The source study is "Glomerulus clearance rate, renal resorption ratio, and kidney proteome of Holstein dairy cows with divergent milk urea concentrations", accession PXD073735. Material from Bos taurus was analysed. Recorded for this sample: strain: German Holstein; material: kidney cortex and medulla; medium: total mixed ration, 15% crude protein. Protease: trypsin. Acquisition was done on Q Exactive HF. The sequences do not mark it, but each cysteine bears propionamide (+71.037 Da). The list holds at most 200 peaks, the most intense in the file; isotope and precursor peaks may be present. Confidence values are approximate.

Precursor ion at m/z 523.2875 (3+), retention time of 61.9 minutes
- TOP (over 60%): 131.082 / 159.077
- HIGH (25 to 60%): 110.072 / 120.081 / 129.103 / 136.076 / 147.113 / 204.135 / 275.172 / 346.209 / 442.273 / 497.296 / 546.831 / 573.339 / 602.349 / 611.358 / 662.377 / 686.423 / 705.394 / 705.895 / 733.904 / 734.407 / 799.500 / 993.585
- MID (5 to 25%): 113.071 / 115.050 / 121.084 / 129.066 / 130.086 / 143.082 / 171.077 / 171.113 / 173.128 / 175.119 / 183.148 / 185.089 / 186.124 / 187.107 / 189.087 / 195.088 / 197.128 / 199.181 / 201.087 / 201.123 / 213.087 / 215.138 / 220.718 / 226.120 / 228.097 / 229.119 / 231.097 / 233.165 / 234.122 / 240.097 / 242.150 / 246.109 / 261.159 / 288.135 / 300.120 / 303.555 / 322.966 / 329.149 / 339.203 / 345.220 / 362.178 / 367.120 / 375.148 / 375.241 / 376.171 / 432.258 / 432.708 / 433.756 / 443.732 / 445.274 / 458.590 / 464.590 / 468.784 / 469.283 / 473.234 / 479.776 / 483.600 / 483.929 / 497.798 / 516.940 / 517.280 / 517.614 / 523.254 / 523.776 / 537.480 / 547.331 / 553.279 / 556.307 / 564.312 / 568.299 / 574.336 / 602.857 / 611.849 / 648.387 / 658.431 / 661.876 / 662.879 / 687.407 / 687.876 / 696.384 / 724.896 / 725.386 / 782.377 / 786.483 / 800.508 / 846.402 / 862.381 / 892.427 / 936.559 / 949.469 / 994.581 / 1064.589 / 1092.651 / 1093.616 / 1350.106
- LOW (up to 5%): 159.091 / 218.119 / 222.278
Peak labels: 147.11 -> y(1) +K, 204.14 -> y(2) +G, 275.17 -> y(3) +A, 346.21 -> y(4) +A, 445.27 -> y(5) +V, 573.34 -> y(6) +Q, 686.42 -> y(7) +I, 799.50 -> y(8) +L, 936.56 -> y(9) +H, 468.78 -> y(9)(2+), 993.59 -> y(10) +G, 497.30 -> y(10)(2+), 1092.65 -> y(11) +V, 546.83 -> y(11)(2+), 611.36 -> y(12)(2+) +E, 661.88 -> y(13)(2+) +T, 705.39 -> y(14)(2+) +S, 733.90 -> y(15)(2+) +G, 159.08 -> b(2) +TG, 246.11 -> b(3) +S, 129.10 -> y(1)-H2O, 130.09 -> y(1)-NH3, 186.12 -> y(2)-H2O, 187.11 -> y(2)-NH3, 556.31 -> y(6)-NH3, 602.35 -> y(12)-H2O(2+), 696.38 -> y(14)-H2O(2+), 724.90 -> y(15)-H2O(2+), 725.39 -> y(15)-NH3(2+), 228.10 -> b(3)-H2O, 329.15 -> b(4)-H2O, 376.17 -> b(8)-H2O(2+), 131.08 -> a(2), 517.28 -> precursor-H2O(3+), 129.07 -> int. AG, 143.08 -> int. AA, 171.08 -> int. ST-H2O, 171.11 -> int. VA, 189.09 -> int. ST, 195.09 -> int. GH, 201.12 -> int. EV-CO, 213.09 -> int. TE-H2O, 229.12 -> int. EV, 231.10 -> int. TE, 242.15 -> int. IQ, 110.07 -> immonium H, 469.28 -> y(9)(2+) isotope, 497.80 -> y(10)(2+) isotope, 517.61 -> precursor-H2O(3+) isotope, 547.33 -> y(11)(2+) isotope, 662.38 -> y(13)(2+) isotope, 662.88 -> y(13)(2+) 2nd isotope, 705.90 -> y(14)(2+) isotope, 734.41 -> y(15)(2+) isotope, 800.51 -> y(8) isotope, 994.58 -> y(10) isotope
Top hit: TGSTEVGHLIQVAAGK
Confidence: 99%
Modifications: none | Precursor mass error: +2.6 ppm | Share of listed intensity explained: 67% | Backbone bonds with an ion: 15 of 15 | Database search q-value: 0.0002 | Source protein: Aldehyde dehydrogenase, mitochondrial (ALDH2, P20000) | Position in protein: 264-279 | Organism: Bos taurus | Peptide ends: one end was not made by the enzyme | Order taken from the database: none